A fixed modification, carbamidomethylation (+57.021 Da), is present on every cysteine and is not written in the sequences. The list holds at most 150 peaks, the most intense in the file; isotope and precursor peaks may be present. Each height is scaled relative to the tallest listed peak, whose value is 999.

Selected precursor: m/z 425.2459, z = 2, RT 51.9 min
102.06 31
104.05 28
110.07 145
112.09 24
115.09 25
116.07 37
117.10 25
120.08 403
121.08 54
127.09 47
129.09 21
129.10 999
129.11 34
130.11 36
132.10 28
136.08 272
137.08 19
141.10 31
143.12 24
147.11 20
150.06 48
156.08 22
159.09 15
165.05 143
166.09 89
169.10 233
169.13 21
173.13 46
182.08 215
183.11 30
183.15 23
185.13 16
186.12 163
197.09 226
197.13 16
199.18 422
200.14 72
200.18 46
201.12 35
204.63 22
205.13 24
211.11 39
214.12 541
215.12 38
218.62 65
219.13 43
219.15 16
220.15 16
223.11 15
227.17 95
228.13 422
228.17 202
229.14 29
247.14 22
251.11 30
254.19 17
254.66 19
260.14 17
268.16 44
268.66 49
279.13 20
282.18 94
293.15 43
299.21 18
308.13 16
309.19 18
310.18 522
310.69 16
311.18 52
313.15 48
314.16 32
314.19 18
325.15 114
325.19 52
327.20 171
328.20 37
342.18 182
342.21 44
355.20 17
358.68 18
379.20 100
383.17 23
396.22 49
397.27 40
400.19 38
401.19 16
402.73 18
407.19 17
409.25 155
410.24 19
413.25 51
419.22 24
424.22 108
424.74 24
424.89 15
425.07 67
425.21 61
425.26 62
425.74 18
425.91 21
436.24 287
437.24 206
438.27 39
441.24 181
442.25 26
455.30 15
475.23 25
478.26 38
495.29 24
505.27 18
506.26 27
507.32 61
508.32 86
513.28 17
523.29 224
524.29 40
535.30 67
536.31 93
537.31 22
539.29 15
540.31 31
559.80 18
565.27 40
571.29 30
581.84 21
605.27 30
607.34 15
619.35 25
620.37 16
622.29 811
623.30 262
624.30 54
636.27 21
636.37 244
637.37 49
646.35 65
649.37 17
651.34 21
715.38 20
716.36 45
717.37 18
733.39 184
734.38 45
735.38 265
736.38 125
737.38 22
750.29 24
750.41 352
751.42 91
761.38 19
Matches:
#1 VNLNVKY | 99%
PTMs: none; Chemical formula: C39H64N10O11; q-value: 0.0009; Taxon: Homo sapiens; Measured neutral mass: 848.477 Da; Order not shown by the fragments: none
Fragment assignments: 136.08 immonium Y; 137.08 immonium Y 13C; 182.08 y(1); 186.12 a(2); 197.09 b(2)-NH3; 214.12 b(2); 215.12 b(2) 13C; 293.15 y(2)-NH3; 299.21 a(3); 309.19 b(3)-H2O; 310.18 y(2); 311.18 y(2) 13C; 327.20 b(3); 342.18 internal NLN; 342.21 internal NVK; 409.25 y(3); 413.25 a(4); 441.24 b(4); 442.25 b(4) 13C; 455.30 internal LNVK; 506.26 y(4)-NH3; 523.29 y(4); 524.29 y(4) 13C; 540.31 b(5); 636.37 y(5); 637.37 y(5) 13C; 733.39 y(6)-NH3; 734.38 y(6)-NH3 13C; 750.41 y(6); 751.42 y(6) 13C

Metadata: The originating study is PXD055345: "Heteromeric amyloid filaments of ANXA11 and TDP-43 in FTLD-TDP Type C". Organism of origin: Homo sapiens. Sample details: material: prefrontal cortex, sarkosyl-insoluble filament extract; clinical group: FTLD-TDP type C; extract: sarkosyl-insoluble, chymotrypsin digest; fraction: 4. Digestion was done with chymotrypsin. Instrument = Q Exactive Plus; fragmentation = HCD.